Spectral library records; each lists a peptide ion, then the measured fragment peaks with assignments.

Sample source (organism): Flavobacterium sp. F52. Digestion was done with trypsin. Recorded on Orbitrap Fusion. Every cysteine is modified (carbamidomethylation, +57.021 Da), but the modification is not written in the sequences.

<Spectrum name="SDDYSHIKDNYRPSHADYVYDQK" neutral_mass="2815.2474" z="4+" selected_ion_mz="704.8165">
<masses>258.144 258.166 275.173 315.131 318.090 391.197 550.258 553.262 586.273 596.606 596.941 600.266 605.933 624.606 626.048 630.286 638.962 644.295 650.315 652.323 654.301 654.556 655.306 662.291 667.957 674.807 676.399 680.553 683.305 694.060 696.558 698.706 700.311 700.563 706.587 706.792 712.983 713.324 713.647 722.310 722.645 746.337 750.362 755.666 779.377 779.701 810.694 815.388 827.733 834.057 836.450 848.031 849.460 872.066 886.482 898.997 908.407 910.407 930.419 1001.432 1082.964 1132.483 1133.000 1272.546</masses>
<heights>19 15 29 13 22 12 14 34 41 26 45 18 32 17 12 24 16 11 17 41 18 28 24 16 100 19 31 16 18 11 14 41 22 42 14 17 27 41 54 41 96 11 24 21 17 26 12 26 11 31 18 97 62 58 13 18 24 40 19 32 20 12 14 13</heights>
<ion>"y2-NH3" "" "y2" "" "b3" "" "" "y4" "" "" "" "" "b15³⁺" "" "" "" "" "" "" "y5" "y21⁴⁺" "y21⁴⁺ 13C" "" "" "b17³⁺" "" "" "" "" "" "" "" "precursor-H2O⁴⁺" "precursor-NH3⁴⁺" "" "" "" "" "" "b18³⁺" "b18³⁺ 13C" "" "y18³⁺" "" "y19³⁺" "" "" "y6" "" "" "" "b21³⁺" "" "y21³⁺" "" "" "b15²⁺" "y22³⁺" "y7" "b17²⁺" "b18²⁺" "b19²⁺" "" ""</ion>
</Spectrum>
P(correct): 99%

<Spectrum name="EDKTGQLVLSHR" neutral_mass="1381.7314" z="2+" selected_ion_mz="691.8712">
<masses>226.119 287.132 312.180 337.151 355.159 373.170 382.172 399.208 412.179 428.214 430.187 438.203 453.726 456.209 458.207 474.219 495.269 497.282 512.292 513.232 531.244 532.256 560.826 561.324 569.837 599.775 611.358 617.374 619.342 623.343 627.351 632.844 642.270 642.304 644.338 652.350 652.857 659.296 660.849 661.348 664.411 673.863 674.357 682.864 684.321 694.311 702.396 724.441 727.349 732.409 737.341 744.381 754.368 756.379 772.385 852.501 854.444 871.445 872.455 892.497 909.526 948.475 1010.567 1150.568</masses>
<heights>2 2 6 4 4 9 3 18 4 3 4 2 2 9 2 16 2 2 33 3 4 2 3 7 27 2 33 2 3 2 17 4 2 3 3 4 4 4 4 6 11 7 12 100 2 2 2 32 2 2 8 3 2 4 6 8 2 2 2 2 47 3 29 2</heights>
<ion>"" "internal TGQ" "y2" "" "b3-H2O" "b3" "" "y3" "" "" "" "" "" "b4-H2O" "" "b4" "y4-NH3" "y9-NH3²⁺" "y4" "b5-H2O" "b5" "" "y10-H2O²⁺" "y10-NH3²⁺" "y10²⁺" "" "y5" "" "" "" "y11²⁺" "" "b6-NH3" "" "" "" "" "b6" "" "" "" "" "" "precursor-H2O²⁺" "" "" "" "y6" "" "" "" "a7" "b7-H2O" "" "b7" "y7" "" "b8" "" "y8-NH3" "y8" "" "y9" ""</ion>
</Spectrum>
P(correct): 99%

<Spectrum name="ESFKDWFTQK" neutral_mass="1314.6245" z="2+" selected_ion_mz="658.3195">
<masses>230.115 257.164 258.143 258.147 258.154 275.170 284.172 346.135 357.175 359.192 401.220 449.177 450.225 468.239 476.752 486.255 512.238 523.283 549.742 550.282 550.779 551.248 551.262 559.247 567.313 585.294 586.798 589.260 591.273 593.796 594.294 595.267 602.812 607.275 608.268 622.324 627.300 640.305 640.805 641.297 649.310 660.309 681.314 702.850 703.850 703.884 709.368 709.408 710.319 775.342 789.361 793.356 807.380 824.393 834.356 852.921 881.430 881.932 940.428 952.487 1071.520 1072.518 1099.554 1171.585</masses>
<heights>5 15 6 10 6 8 11 6 6 8 5 7 6 22 8 5 15 7 5 15 19 8 7 9 12 6 7 13 12 14 23 12 9 8 9 6 5 11 17 17 100 7 5 7 17 6 13 6 5 8 13 10 7 50 6 7 10 30 5 34 6 11 5 5</heights>
<ion>"internal TQ" "" "y2-NH3" "" "" "y2" "" "b3-H2O" "" "y3-NH3" "" "" "" "y7-NH3²⁺" "y7²⁺" "" "b8-H2O²⁺" "y4" "" "y8²⁺" "y8²⁺ 13C" "" "" "" "" "y9-NH3²⁺" "" "b5-H2O" "" "y9²⁺" "" "" "" "b5" "" "" "" "" "" "" "precursor-H2O²⁺" "" "" "" "" "" "y5" "" "" "b6-H2O" "" "b6" "y6-NH3" "y6" "" "" "" "" "b7" "y7" "" "" "y8" ""</ion>
</Spectrum>
P(correct): 99%

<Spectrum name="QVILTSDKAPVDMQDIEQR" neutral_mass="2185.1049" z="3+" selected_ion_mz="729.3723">
<masses>228.137 264.100 323.207 324.192 329.186 399.223 402.202 436.292 484.305 496.757 512.305 529.740 545.299 567.830 601.325 615.786 616.298 625.346 626.339 647.343 651.311 660.332 662.002 663.736 684.824 687.084 694.366 717.697 723.371 723.705 725.030 731.025 731.344 732.050 737.363 771.349 782.393 788.385 794.363 807.871 816.383 816.882 829.889 838.399 866.913 867.410 894.938 906.433 914.949 919.438 920.422 923.453 930.456 930.969 940.512 956.534 971.482 972.495 978.501 979.988 987.490 1034.446 1230.595 1231.591</masses>
<heights>11 7 8 9 7 15 8 7 9 7 8 9 8 7 9 23 11 14 8 13 12 38 6 7 10 6 6 8 49 100 11 22 12 7 6 9 7 25 6 6 8 32 10 68 16 42 12 8 6 8 14 59 8 11 7 7 7 7 9 48 6 11 7 8</heights>
<ion>"b2" "" "b3-H2O" "b3-NH3" "" "" "" "b4-H2O" "" "" "" "" "y4" "b11-H2O²⁺" "" "y10²⁺" "" "b6-NH3" "" "" "y11²⁺" "y5" "" "" "" "" "" "" "precursor-H2O³⁺" "precursor-NH3³⁺" "" "" "" "" "" "y6-NH3" "" "y6" "" "y14-NH3²⁺" "y14²⁺" "" "" "" "y15²⁺" "" "" "" "y16-NH3²⁺" "y7" "" "y16²⁺" "" "" "" "b9" "y17-NH3²⁺" "" "" "y17²⁺" "" "y8" "y10" "y10 13C"</ion>
</Spectrum>
P(correct): 99%